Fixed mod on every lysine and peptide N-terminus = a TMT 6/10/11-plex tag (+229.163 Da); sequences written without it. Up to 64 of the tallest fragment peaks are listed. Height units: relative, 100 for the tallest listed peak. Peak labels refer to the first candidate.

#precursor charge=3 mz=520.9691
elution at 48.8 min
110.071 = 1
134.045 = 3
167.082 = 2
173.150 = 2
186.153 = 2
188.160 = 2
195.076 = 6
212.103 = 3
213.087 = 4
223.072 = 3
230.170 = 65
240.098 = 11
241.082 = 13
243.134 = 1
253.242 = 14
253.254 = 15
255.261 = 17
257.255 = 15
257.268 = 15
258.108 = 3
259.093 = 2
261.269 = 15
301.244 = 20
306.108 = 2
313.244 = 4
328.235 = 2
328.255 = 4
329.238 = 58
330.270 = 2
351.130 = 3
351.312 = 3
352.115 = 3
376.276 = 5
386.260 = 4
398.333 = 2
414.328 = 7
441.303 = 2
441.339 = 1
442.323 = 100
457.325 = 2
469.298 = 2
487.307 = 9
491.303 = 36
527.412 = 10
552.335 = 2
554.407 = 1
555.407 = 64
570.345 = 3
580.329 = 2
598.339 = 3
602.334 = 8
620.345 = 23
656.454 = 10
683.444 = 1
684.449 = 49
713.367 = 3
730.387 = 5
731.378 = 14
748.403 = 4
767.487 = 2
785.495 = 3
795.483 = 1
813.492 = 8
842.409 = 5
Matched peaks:
m/z 134.045: y1 +D
m/z 491.303: y2 +K
m/z 620.345: y3 +E
m/z 748.403: y4 +Q
m/z 329.238: b1 +V
m/z 442.323: b2 +L
m/z 555.407: b3 +L
m/z 684.449: b4 +E
m/z 813.492: b5 +E
m/z 602.334: y3-H2O
m/z 730.387: y4-H2O
m/z 731.378: y4-NH3
m/z 795.483: b5-H2O
m/z 301.244: a1
m/z 414.328: a2
m/z 527.412: a3
m/z 656.454: a4
m/z 785.495: a5
m/z 240.098: int. EQ-H2O
m/z 241.082: int. EE-H2O
m/z 243.134: int. LE
m/z 258.108: int. EQ
m/z 259.093: int. EE
m/z 469.298: int. EK-H2O
m/z 487.307: int. EK
m/z 230.170: tag ion
What it could be:
* VLLEEQEKD, 99%
Modified residues: only the fixed ones | Monoisotopic mass: 1559.8812 Da | Share of listed intensity explained: 75% | Backbone bonds with an ion: 8 of 8 | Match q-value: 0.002 | Neutral mass: 1559.885 Da

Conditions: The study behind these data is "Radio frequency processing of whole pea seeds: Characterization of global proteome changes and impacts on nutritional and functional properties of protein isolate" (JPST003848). Organism(s): Lathyrus oleraceus subsp. oleraceus. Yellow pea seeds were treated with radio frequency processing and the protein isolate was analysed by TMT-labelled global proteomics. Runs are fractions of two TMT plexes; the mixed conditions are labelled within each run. The sample: material: seed protein isolate. Digestion: trypsin. MS/MS acquired on Q Exactive.